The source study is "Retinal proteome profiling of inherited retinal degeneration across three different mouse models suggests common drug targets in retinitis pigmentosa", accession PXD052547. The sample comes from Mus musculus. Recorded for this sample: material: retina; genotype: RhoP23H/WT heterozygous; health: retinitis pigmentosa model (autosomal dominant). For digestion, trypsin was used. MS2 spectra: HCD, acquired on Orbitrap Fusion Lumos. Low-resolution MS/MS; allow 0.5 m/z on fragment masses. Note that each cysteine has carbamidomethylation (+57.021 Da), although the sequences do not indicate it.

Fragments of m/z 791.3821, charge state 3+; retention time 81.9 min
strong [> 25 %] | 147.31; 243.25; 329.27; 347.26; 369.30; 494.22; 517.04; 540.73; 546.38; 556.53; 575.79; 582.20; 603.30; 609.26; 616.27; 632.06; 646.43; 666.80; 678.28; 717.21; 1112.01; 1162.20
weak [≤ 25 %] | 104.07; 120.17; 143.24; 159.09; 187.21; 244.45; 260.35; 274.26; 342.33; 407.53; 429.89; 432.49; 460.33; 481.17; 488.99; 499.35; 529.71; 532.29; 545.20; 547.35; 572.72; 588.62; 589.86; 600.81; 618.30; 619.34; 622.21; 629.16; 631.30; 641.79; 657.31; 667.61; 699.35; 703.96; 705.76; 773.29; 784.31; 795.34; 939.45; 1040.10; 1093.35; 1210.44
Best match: VSCLGVTADGMAVATGSWDSFLK
Estimated probability: 99%
Molecular formula: C103H162N26O34S2 | Intensity explained: 42% | Backbone bonds with an ion: 13 of 22 | Species: Mus musculus | Neutral mass: 2371.124 Da | Residues the ladder does not order: V1-S2, T7-M11, G16-S17, S20-K23
Assigned peaks: M immonium at 104.07, F immonium at 120.17, b2 at 187.21, b3 at 347.26, b4 at 460.33, y4 at 494.22, b5 at 517.04, b11^2 at 546.38, b12-H2O^2 at 572.72, b12^2 at 582.20, y5 at 609.26, b6 at 616.27, b13-H2O^2 at 622.21, b13^2 at 631.30, y12^2 at 641.79, b14^2 at 666.80, b7-H2O at 699.35, b7 or b15^2 at 717.21, y6 at 795.34, y8 at 939.45, y21^2 or y10-H2O at 1093.35, y11 at 1210.44